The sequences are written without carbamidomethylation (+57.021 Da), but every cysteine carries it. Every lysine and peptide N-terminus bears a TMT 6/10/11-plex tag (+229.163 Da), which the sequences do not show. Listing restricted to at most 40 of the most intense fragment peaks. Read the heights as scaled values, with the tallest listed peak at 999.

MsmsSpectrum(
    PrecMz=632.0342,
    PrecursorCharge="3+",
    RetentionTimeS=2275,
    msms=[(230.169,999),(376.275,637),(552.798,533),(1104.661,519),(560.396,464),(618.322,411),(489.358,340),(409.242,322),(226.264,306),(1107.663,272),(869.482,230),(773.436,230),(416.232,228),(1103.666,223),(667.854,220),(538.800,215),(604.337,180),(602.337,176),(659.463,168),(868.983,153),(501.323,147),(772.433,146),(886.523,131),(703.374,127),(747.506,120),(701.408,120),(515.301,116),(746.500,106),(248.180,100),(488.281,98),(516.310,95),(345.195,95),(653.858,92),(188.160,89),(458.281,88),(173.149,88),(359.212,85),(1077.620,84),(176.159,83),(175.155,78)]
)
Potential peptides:
* DKDTGEMVALK [0.99]
Modified residues: only the fixed ones | Calculated mass: 1893.0850 Da | Mass error: -2.2 ppm | Bonds covered: 8 of 10 | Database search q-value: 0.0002 | Species: Homo sapiens
Peak labels:
230.169 → whole tag
345.195 → b1
376.275 → y1
409.242 → b3 2+
488.281 → b5 2+
489.358 → y2
552.798 → b6 2+
560.396 → y3
618.322 → b7 2+
659.463 → y4
667.854 → b8 2+
703.374 → b9 2+
1077.620 → y8

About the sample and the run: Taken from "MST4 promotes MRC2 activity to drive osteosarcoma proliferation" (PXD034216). The biological material was derived from Homo sapiens. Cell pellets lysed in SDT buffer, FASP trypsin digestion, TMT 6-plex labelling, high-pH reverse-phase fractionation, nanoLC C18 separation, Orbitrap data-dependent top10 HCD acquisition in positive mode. Experimental condition: strain: SaOS-2; material: osteosarcoma cells; tmt mix: MST4 overexpression and empty vector control, three replicates each. Proteins were proteolysed with trypsin. Spectra were recorded on Orbitrap Fusion using HCD fragmentation.